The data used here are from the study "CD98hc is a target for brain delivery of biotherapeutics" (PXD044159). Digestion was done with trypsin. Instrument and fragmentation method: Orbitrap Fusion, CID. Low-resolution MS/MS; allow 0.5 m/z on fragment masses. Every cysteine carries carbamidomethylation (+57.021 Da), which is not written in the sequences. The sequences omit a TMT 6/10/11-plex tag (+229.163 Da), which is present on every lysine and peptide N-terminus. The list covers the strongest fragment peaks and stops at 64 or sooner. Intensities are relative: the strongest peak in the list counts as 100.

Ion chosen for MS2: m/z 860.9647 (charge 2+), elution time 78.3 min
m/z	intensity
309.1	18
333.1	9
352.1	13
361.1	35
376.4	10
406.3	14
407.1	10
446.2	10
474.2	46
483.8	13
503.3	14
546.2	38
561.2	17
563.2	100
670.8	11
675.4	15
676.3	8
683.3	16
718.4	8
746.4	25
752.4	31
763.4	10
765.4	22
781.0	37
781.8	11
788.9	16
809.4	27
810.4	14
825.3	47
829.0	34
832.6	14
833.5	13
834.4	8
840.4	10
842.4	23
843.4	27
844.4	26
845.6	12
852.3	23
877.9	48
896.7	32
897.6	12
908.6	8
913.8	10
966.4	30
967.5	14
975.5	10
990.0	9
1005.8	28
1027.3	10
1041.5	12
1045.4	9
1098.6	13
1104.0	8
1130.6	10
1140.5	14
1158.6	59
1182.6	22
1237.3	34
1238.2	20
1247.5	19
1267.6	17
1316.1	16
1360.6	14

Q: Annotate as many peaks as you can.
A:
y5 563.2
y6 676.3
y7 763.4
y9 975.5
y12 1247.5
y13 1360.6
b1 361.1
b2 474.2
b3 561.2
b4 675.4
b5 746.4
b8 1045.4
b9 1158.6
y3-NH3 352.1
y5-NH3 546.2
y8-H2O 842.4
b9-H2O 1140.5
a1 333.1
a2 446.2
a5 718.4
a9 1130.6
b6-H2O or y8-NH3 843.4

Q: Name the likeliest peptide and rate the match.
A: MISNADPSIPPPPR, very high

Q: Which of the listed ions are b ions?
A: b1, b2, b3, b4, b5, b8 and b9.

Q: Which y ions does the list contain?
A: y5, y6, y7, y9, y12 and y13.

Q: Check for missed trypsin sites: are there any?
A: It has none.